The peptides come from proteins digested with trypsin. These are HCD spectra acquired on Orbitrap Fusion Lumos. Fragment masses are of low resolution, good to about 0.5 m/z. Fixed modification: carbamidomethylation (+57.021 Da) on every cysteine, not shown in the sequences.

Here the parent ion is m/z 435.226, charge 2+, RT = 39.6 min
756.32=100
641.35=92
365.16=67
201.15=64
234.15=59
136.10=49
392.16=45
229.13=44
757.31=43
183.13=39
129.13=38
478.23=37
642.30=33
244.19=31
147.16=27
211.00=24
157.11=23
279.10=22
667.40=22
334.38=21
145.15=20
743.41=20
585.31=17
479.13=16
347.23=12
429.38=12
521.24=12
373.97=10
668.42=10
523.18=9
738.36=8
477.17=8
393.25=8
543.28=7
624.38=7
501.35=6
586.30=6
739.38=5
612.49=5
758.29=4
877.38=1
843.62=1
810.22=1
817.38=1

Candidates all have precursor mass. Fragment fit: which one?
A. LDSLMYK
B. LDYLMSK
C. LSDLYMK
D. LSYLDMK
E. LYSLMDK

Candidate B, LDYLMSK.

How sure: 99%
Identified fragments:
| m/z | ion |
|---|---|
| 756.32 | y(6) |
| 641.35 | y(5) |
| 365.16 | y(3) |
| 201.15 | a(2) |
| 234.15 | y(2) |
| 136.10 | Y immonium |
| 392.16 | b(3) |
| 229.13 | b(2) |
| 757.31 | y(6) isotope |
| 129.13 | y(1)-H2O |
| 478.23 | y(4) |
| 642.30 | y(5) isotope |
| 147.16 | y(1) |
| 211.00 | b(2)-H2O |
| 479.13 | y(4) isotope |
| 347.23 | y(3)-H2O |
| 738.36 | y(6)-H2O |
| 393.25 | b(3) isotope |
| 624.38 | y(5)-NH3 |